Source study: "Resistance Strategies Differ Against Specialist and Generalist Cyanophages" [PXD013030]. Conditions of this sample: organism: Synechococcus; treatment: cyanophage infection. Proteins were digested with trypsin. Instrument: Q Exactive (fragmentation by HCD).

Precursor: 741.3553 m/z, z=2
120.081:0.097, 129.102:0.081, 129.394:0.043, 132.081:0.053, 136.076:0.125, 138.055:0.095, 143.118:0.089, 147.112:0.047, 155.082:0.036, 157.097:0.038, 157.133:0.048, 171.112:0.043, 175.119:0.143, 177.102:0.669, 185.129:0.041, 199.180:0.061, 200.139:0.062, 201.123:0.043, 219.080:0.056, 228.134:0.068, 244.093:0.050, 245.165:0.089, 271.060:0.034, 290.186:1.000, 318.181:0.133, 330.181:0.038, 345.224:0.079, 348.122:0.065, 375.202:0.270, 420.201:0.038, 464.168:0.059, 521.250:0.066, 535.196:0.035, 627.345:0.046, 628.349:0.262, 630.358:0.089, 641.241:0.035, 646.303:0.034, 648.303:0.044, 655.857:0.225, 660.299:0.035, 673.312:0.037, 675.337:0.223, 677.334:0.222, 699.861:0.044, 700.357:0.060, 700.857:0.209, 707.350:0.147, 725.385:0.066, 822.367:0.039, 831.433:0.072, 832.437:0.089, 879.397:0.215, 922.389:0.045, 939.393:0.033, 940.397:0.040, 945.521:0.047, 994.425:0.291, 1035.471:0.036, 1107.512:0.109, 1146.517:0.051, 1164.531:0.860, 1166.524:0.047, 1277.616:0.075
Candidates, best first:
  [+57.0215]-FIGLDGDSVTMNR (prob. 0.85)
Chemical formula: C62H100N18O22S; Monoisotopic mass: 1480.6980 Da; Precursor error: -1.3 ppm; Intensity explained: 56%; Cleavages seen: 9 of 12; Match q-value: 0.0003; Measured neutral mass: 1480.696 Da; Residues whose order the peaks leave open: G6-D7, S8-V9, M11-N12
Annotation:
imm(F)	120.081
internal IG-CO	143.118
internal IG	171.112
y1	175.119
a1	177.102
internal VT	201.123
a2	290.186
b2	318.181
b3	375.202
y3	420.201
y4	521.250
y6	707.350
y8	879.397
y9	994.425
y10	1107.512
y11-H2O	1146.517
y11	1164.531
y12	1277.616